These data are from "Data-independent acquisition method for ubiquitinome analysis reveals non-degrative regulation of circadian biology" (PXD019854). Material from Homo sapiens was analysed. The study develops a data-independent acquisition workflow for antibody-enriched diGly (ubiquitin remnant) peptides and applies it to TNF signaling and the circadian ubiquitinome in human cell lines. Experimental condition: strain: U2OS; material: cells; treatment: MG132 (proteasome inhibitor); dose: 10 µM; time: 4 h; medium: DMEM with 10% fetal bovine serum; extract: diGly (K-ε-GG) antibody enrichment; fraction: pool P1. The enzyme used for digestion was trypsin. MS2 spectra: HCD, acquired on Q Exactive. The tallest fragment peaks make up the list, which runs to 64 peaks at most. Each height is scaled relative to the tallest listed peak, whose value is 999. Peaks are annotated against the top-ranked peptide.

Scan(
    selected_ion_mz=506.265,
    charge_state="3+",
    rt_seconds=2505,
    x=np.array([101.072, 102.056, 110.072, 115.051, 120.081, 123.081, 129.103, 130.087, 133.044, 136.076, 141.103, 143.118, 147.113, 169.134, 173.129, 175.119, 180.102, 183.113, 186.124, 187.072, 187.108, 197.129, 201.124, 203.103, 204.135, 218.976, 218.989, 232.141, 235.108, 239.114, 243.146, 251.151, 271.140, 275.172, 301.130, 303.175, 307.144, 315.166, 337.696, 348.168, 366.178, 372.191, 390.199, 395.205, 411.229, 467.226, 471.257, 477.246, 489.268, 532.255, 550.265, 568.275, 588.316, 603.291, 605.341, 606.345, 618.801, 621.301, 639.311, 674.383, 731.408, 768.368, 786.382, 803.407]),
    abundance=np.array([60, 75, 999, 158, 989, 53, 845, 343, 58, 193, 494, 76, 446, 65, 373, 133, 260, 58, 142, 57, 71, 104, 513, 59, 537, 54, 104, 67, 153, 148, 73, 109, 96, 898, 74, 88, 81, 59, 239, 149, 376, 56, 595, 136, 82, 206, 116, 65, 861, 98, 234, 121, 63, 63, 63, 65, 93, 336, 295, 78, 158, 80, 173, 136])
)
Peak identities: y1 (147.113) | y2 (204.135) | y3 (275.172) | y4 (390.199) | y5 (489.268) | y6 (731.408) | b3 (366.178) | b4 (467.226) | b5 (568.275) | b6 (639.311) | b7 (786.382) | y1-H2O (129.103) | y1-NH3 (130.087) | y2-H2O (186.124) | y2-NH3 (187.108) | y4-H2O (372.191) | y5-H2O (471.257) | b3-H2O (348.168) | b5-H2O (550.265) | b6-H2O (621.301) | b7-H2O (768.368) | a2 (201.124) | int(DA) (187.072) | int(TT) (203.103) | int(HT) (239.114) | int(LH) (251.151) | immonium H (110.072) | immonium F (120.081)
Top candidate: DLHTTAFK(+114.04)VDAGK
Probability: 99%
Modifications: a diglycine remnant of ubiquitin on K8; Formula: C66H105N19O22; Backbone bonds with an ion: 10 of 12; Neutral mass: 1515.773 Da